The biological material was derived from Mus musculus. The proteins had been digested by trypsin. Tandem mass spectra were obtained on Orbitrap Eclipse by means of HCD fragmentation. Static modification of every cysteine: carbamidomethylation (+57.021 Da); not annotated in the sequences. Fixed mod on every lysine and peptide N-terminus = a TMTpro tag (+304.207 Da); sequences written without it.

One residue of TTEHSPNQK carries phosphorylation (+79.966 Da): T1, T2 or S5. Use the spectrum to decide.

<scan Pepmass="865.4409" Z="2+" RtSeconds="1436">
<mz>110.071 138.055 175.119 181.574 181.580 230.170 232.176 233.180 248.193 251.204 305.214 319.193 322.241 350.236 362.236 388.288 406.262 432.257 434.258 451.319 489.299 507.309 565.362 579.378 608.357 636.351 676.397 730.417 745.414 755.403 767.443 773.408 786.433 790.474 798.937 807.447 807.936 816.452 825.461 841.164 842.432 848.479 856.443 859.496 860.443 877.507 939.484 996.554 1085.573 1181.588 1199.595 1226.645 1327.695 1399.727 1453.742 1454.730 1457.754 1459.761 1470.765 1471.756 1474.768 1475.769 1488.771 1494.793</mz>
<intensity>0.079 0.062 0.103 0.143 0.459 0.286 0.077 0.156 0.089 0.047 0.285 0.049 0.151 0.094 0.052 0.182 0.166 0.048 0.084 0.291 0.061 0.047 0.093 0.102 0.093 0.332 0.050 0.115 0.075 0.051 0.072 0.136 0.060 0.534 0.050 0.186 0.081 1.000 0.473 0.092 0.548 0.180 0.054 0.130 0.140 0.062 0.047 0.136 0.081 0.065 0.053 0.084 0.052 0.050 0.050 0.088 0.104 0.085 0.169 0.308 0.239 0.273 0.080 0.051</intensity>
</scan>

The site turns out to be S5: TTEHS[Phospho]PNQK. What is seen for b2+ at 507.309, b3+ at 636.351 and b4+ at 773.408 fits S5 and does not fit T2. b1+ at 406.262, b3+ at 636.351 and b4+ at 773.408 can be explained by S5 but not by T1.

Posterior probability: 0.99
Fragment ions:
mz,ion
451.319,y1+
579.378,y2+
790.474,y4+
406.262,b1+
507.309,b2+
636.351,b3+
773.408,b4+
676.397,y3-NH3+
859.496,y5-H3PO4+
996.554,y6-H3PO4+
1226.645,y8-H3PO4+
489.299,b2-H2O+
755.403,b4-H2O+
842.432,b5-H3PO4+
939.484,b6-H3PO4+
1181.588,b8-H3PO4+
608.357,a3+
745.414,a4+
816.452,precursor-H3PO4++
856.443,precursor-H2O++
110.071,imm(H)
305.214,cleaved tag